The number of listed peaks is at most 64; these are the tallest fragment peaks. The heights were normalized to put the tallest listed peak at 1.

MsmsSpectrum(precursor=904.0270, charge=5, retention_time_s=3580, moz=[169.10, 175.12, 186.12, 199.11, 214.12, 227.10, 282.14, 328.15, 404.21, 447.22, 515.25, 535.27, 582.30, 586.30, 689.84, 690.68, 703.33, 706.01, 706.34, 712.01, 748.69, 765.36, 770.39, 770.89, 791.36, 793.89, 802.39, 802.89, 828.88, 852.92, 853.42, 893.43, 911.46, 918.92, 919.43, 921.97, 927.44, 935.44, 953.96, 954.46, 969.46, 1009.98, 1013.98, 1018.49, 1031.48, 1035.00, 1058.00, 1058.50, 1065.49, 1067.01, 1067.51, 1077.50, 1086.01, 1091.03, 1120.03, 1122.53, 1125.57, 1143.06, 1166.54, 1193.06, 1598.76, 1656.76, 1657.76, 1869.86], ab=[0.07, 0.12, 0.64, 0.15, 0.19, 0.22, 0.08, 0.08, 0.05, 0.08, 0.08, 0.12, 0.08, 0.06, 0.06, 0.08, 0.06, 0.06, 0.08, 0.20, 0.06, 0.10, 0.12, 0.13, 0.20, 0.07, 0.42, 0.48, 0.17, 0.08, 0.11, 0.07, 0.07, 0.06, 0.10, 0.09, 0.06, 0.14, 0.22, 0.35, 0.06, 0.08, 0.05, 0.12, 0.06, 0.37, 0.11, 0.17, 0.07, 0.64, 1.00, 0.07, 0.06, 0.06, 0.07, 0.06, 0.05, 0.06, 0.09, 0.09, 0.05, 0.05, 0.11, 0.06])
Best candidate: NVPFSHLSLEKDNMEQPTTSQPETTTPQGLLSDKDDM(ox)GRR
ID confidence: 90%
Mods: oxidation on M37
Mass error: -6.5 ppm
Matched intensity: 70%
Backbone bonds with an ion: 11 of 39
Source protein: Acrosomal protein KIAA1210 (KIAA1210, Q9ULL0)
Organism: Homo sapiens
Assigned peaks: 175.12 y(1) | 535.27 y(4) | 893.43 y(7) | 447.22 y(7)^2 | 689.84 y(12)^2 | 802.39 y(14)^2 | 852.92 y(15)^2 | 953.96 y(17)^2 | 1018.49 y(18)^2 | 1067.01 y(19)^2 | 214.12 b(2) | 1869.86 b(16) | 935.44 b(16)^2 | 586.30 y(5)-CH4SO | 1031.48 y(9)-CH4SO | 770.39 y(14)-CH4SO^2 | 793.89 y(14)-NH3^2 | 921.97 y(17)-CH4SO^2 | 1009.98 y(18)-NH3^2 | 1035.00 y(19)-CH4SO^2 | 1058.00 y(19)-H2O^2 | 1058.50 y(19)-NH3^2 | 1122.53 y(20)-NH3^2 | 1120.03 b(20)-NH3^2 | 186.12 a(2) | 328.15 int PET | 515.25 int PTTSQ | 582.30 int PFSHL | 770.89 y(14)-CH4SO^2 13C | 802.89 y(14)^2 13C | 853.42 y(15)^2 13C | 954.46 y(17)^2 13C | 1067.51 y(19)^2 13C

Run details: Biological source: Homo sapiens. The sample: clinical group: histologically normal; time: adult; material: ovary; extract: SDS-PAGE gel protein fractionation; method: gel fractionation, LTQ Orbitrap Elite; fraction: 05. The protease used was trypsin. The method of fragmentation was HCD.